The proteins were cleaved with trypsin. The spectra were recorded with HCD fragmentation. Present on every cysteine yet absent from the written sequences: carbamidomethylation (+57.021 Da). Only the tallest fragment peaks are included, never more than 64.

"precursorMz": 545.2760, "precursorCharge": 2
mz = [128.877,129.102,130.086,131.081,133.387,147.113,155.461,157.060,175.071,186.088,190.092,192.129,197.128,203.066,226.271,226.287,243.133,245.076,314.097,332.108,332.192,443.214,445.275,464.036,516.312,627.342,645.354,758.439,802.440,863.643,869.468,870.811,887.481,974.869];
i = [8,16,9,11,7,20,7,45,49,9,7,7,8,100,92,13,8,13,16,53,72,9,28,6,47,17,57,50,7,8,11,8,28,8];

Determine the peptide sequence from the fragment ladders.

The precursor appears at m/z 545.2760 with charge 2+; its neutral mass is 1088.537 Da.

Reading the y ions from the C-terminus, with water plus a proton (19.018) as the start:
y1 147.113: +128.095 = K
y3 332.192: +185.079 = a mass that would fit A + N, or G + Q
y4 445.275: +113.083 = L/I
y5 516.312: +71.037 = A
y6 645.354: +129.042 = E
y7 758.439: +113.085 = L/I
y8 887.481: +129.042 = E
Delta mass, final y ion to intact peptide (MH+): 202.06 = a mass that would fit A + M, or D + S

b ions: N-terminus first, starting mass one proton (1.007):
b2 203.066: +202.059 = a mass that would fit A + M, or D + S
b3 332.108: +129.042 = E

That gives <202.059>ELEAL<185.079>K; these steps do not settle the rest. Mass does not tell L from I, so L stands for either.

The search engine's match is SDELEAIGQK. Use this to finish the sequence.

202.059: SD, 202.059 by calculation
185.079: GQ, 185.080 by calculation
Total: 1088.535 Da calculated, 1088.537 Da from the precursor.

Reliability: confident
Annotated peaks:
147.113 → y1
332.192 → y3
445.275 → y4
516.312 → y5
645.354 → y6
758.439 → y7
887.481 → y8
203.066 → b2
332.108 → b3
129.102 → y1-18
130.086 → y1-17
627.342 → y6-18
869.468 → y8-18
314.097 → b3-18
175.071 → a2
186.088 → internal GQ
243.133 → internal EL
245.076 → internal DE
443.214 → internal ELEA